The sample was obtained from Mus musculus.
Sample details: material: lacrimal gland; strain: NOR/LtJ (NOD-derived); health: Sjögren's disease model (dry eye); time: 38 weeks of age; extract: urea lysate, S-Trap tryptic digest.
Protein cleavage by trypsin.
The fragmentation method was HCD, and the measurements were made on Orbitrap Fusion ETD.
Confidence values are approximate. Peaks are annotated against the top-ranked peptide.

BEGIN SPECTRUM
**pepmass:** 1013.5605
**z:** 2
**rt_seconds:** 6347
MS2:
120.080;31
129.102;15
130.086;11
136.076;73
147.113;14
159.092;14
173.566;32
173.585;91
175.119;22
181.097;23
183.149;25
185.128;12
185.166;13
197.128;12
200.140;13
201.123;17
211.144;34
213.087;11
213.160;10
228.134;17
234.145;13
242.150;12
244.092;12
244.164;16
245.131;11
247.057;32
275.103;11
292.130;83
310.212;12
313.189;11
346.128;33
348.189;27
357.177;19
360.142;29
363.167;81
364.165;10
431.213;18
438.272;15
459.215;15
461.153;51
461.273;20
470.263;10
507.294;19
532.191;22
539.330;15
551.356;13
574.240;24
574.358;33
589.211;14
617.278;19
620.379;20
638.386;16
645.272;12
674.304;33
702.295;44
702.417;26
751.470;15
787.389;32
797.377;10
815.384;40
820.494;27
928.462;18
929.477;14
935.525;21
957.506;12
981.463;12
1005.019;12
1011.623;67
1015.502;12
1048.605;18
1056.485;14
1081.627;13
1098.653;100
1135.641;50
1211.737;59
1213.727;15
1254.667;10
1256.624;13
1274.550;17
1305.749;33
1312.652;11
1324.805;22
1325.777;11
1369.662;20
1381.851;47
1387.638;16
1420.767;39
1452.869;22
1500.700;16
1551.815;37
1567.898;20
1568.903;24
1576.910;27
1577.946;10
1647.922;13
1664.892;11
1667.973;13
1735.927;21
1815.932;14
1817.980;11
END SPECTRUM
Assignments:
m/z 147.113: y1
m/z 234.145: y2
m/z 348.189: y3
m/z 461.273: y4
m/z 574.358: y5
m/z 702.417: y6
m/z 1011.623: y9
m/z 1098.653: y10
m/z 1211.737: y11
m/z 1324.805: y12
m/z 1381.851: y13
m/z 1452.869: y14
m/z 1567.898: y15
m/z 211.144: b2
m/z 360.142: b3
m/z 459.215: b4
m/z 574.240: b5
m/z 645.272: b6
m/z 702.295: b7
m/z 815.384: b8
m/z 928.462: b9
m/z 1015.502: b10
m/z 129.102: y1-H2O
m/z 130.086: y1-NH3
m/z 1081.627: y10-NH3
m/z 797.377: b8-H2O
m/z 183.149: a2
m/z 431.213: a4
m/z 617.278: a6
m/z 674.304: a7
m/z 787.389: a8
m/z 242.150: int. AGL
m/z 244.092: int. DAG
m/z 310.212: int. PLV
m/z 346.128: int. PC(+45.99)V
m/z 357.177: int. DAGL
m/z 438.272: int. PLVQ
m/z 461.153: int. PC(+45.99)VD
m/z 532.191: int. PC(+45.99)VDA
m/z 551.356: int. PLVQL
m/z 589.211: int. PC(+45.99)VDAG
m/z 1568.903: y15 iso1
Best hit: IPC(+45.99)VDAGLISPLVQLLNSK, almost certain, 99%
Mods: methylthio (MMTS) blocking on C3 | Share of listed intensity explained: 46% | Observed mass: 2025.106 Da | Residues whose order the peaks leave open: I1-P2, P11-V13